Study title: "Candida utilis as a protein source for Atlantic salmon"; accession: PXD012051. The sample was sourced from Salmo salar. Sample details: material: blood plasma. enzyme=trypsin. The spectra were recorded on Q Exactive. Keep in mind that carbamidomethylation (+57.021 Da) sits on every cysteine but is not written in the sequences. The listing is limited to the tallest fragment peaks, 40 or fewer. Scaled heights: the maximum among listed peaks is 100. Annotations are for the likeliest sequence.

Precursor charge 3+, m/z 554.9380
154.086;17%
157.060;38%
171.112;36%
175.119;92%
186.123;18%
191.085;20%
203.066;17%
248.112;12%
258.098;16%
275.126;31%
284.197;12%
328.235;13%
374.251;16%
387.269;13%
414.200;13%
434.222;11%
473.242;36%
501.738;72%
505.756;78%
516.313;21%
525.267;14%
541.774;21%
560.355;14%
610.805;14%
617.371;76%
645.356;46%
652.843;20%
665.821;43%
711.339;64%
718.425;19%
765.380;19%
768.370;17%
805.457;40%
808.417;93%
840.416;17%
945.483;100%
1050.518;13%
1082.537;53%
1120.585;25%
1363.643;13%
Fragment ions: {"175.119": "y1", "203.066": "b2", "275.126": "internal HH", "387.269": "y3", "473.242": "y7^2", "516.313": "y4", "541.774": "y8^2", "645.356": "y5", "665.821": "y10-NH3^2", "808.417": "y6", "945.483": "y7", "1082.537": "y8"}
Best hit: SDIQHHHYEELVR [secure, 99%]
Modified residues: none
Elemental formula: C72H107N23O23
Calculated monoisotopic mass: 1661.7910 Da
Mass error: +0.7 ppm
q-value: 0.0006
Peptide ends: one end was not made by the enzyme